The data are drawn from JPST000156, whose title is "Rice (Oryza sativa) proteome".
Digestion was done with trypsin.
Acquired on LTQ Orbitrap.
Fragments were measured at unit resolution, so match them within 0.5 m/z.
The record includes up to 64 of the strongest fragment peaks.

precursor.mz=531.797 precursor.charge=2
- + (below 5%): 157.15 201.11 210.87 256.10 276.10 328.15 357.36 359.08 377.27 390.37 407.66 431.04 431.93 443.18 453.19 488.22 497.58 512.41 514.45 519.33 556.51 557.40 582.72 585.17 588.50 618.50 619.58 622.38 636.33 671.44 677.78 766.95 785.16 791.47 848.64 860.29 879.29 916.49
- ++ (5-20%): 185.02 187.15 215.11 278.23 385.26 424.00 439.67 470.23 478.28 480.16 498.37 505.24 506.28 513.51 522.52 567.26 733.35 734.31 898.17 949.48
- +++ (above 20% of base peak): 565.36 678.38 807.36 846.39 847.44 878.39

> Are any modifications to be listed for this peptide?
No, nothing to report.

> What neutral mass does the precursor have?
In daltons, 1061.579, from (m/z − 1.00728) × 2.

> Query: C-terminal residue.
That is lysine (K).

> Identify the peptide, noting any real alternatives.
LAAELSTVMK, probability 0.99

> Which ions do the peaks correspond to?
* 878.39 = y8
* 678.38 = y6
* 565.36 = y5
* 807.36 = y7
* 385.26 = b4
* 185.02 = b2
* 949.48 = y9
* 498.37 = b5
* 478.28 = y4
* 439.67 = y8^2
* 567.26 = b6-H2O
* 278.23 = y2
* 916.49 = b9
* 256.10 = b3
* 585.17 = b6
* 157.15 = a2
* 377.27 = y3
* 357.36 = a4
* 879.29 = y8 13C

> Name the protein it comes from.
Uncharacterized protein (OsJ_08332, B9F2X6), residues 264 to 273; it is shared, with other genes numbering 1.

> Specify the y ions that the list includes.
y2, y3, y4, y5, y6, y7, y8 and y9.

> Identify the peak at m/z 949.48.
Identity of m/z 949.48: y9 - the last 9 residues (AAELSTVMK), charge 1+.